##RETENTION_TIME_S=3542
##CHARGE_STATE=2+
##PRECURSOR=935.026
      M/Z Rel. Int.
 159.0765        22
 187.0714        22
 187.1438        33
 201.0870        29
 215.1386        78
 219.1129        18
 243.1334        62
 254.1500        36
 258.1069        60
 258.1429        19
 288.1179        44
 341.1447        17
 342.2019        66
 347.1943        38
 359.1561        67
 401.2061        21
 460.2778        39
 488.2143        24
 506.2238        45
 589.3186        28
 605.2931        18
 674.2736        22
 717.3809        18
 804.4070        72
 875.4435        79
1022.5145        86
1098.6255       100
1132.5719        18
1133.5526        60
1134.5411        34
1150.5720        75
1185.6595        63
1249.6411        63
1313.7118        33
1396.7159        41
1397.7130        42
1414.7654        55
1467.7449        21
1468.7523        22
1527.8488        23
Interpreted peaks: no assignments
Assignment: unknown
Neutral mass: 1868.037 Da

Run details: This one is from Mus musculus. Protease: trypsin. Acquisition details: instrument Orbitrap Fusion Lumos, fragmentation HCD.